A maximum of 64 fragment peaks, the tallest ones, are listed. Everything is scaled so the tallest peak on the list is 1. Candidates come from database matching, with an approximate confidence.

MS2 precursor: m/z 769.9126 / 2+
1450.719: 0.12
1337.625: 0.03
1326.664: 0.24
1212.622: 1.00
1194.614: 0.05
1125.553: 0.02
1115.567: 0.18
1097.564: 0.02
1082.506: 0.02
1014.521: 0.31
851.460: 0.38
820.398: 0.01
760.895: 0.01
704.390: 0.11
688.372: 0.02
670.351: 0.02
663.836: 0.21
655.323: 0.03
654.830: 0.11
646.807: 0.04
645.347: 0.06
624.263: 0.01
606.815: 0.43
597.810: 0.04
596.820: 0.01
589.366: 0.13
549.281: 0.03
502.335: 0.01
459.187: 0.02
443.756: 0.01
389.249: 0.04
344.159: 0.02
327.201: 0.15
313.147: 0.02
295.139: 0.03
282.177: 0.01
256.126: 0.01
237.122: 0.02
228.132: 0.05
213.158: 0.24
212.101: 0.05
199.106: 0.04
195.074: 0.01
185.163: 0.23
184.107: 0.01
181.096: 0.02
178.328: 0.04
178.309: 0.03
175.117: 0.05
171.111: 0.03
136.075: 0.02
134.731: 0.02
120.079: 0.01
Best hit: VLNPTYFDSLTIR
P(correct): 99%
Modified residues: none
Molecular formula: C71H111N17O21
Precursor mass error: -2.2 ppm
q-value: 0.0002
Order not shown by the fragments: V1-L2, T11-I12
Annotated peaks: {"immonium F": 120.079, "immonium Y": 136.075, "int. PT-CO": 171.111, "y1": 175.117, "int. PT-H2O": 181.096, "int. NP-CO": 184.107, "a2": 185.163, "int. PT": 199.106, "int. NP": 212.101, "b2": 213.158, "int. LN": 228.132, "int. NPT-H2O": 295.139, "int. NPT": 313.147, "b3": 327.201, "y3": 389.249, "y4": 502.335, "y9-H2O++": 549.281, "y5": 589.366, "y10-H2O++": 597.810, "y10++": 606.815, "int. PTYFD": 624.263, "y11-H2O++": 654.830, "y11-NH3++": 655.323, "y11++": 663.836, "b6-H2O": 670.351, "y6": 704.390, "y7": 851.460, "y8": 1014.521, "y9-H2O": 1097.564, "y9": 1115.567, "y10-H2O": 1194.614, "y10": 1212.622, "y11": 1326.664}

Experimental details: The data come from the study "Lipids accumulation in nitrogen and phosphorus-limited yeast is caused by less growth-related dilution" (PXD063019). Species listed for the study: Yarrowia lipolytica and Rhodotorula toruloides. The sample: strain: IFO0880; material: cells; method: label-free data-dependent acquisition, Orbitrap Fusion Lumos. enzyme=trypsin. The fragments were produced by HCD.